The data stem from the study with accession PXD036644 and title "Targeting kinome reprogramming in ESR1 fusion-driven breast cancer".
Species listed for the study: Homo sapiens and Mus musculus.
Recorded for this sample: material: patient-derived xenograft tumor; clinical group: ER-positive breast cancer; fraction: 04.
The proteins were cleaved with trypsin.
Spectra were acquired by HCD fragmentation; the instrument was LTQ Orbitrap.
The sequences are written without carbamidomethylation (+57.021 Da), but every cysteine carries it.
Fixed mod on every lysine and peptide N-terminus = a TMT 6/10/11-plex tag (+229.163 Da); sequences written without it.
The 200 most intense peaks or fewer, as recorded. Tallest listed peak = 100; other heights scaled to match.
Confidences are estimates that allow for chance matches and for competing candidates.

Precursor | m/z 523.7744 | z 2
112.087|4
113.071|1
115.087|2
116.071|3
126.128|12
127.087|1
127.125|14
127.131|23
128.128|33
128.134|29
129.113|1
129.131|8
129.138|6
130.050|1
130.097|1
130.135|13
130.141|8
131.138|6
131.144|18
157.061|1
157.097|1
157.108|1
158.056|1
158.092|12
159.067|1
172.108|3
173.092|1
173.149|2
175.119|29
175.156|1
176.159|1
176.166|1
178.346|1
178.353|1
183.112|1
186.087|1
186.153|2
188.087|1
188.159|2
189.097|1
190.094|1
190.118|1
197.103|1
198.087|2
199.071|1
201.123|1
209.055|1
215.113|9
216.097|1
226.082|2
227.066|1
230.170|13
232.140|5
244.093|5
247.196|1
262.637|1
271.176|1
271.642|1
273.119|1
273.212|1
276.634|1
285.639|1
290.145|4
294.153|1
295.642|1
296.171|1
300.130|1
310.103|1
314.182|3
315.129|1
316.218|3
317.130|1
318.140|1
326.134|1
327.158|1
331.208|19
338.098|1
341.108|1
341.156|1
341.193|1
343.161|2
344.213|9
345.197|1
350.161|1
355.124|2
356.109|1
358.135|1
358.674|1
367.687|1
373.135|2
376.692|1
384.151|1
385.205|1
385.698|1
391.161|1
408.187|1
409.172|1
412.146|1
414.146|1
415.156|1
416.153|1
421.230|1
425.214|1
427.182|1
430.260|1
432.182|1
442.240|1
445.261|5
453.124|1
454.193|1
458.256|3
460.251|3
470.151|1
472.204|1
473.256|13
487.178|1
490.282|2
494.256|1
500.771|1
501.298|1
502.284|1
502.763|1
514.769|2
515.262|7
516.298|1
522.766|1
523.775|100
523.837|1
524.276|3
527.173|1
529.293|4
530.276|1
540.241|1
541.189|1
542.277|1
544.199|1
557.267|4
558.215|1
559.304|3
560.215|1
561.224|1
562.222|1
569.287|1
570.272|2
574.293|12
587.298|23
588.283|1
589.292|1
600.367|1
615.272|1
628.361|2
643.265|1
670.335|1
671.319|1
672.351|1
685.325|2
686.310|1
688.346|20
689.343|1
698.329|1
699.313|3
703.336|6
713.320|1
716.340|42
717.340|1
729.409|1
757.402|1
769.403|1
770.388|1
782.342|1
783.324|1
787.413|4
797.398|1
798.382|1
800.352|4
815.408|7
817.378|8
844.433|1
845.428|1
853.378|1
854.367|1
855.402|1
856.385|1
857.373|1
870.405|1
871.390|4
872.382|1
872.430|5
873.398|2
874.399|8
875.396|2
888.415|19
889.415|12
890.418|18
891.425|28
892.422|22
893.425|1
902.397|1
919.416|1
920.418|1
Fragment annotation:
ion	m/z
y1 +R	175.119
y2 +G	232.140
y3 +V	331.208
y4 +E	460.251
y5 +N	574.293
y6 +E	703.336
b1 +N	344.213
b2 +E	473.256
b3 +N	587.298
b4 +E	716.340
b5 +V	815.408
b6 +G	872.430
y1-18	157.108
y1-17	158.092
y2-17	215.113
y3-17	314.182
y4-18	442.240
y5-17	557.267
y6-18	685.325
y6-17	686.310
b3-18	569.287
b3-17	570.272
b4-18	698.329
b4-17	699.313
b5-18	797.398
b5-17	798.382
b6-17	855.402
a1	316.218
a2	445.261
a3	559.304
a4	688.346
a5	787.413
a6	844.433
p-18^2	514.769
p-17^2	515.262
p^2	523.775
internal VG	157.097
internal EN-28	216.097
internal EN-18	226.082
internal EN	244.093
internal NEV	343.161
internal ENE-18	355.124
internal ENE	373.135
internal ENEV	472.204
immonium R-17	112.087
immonium R	129.113
intact tag	230.170
reporter	126.128
reporter	127.125
reporter	127.131
reporter	128.128
reporter	128.134
reporter	129.131
reporter	129.138
reporter	130.135
reporter	130.141
reporter	131.138
reporter	131.144
p^2+i	524.276
a4+i	689.343
b4+i	717.340
Proposed peptides:
1. NENEVGR, 99%
PTMs: only the fixed ones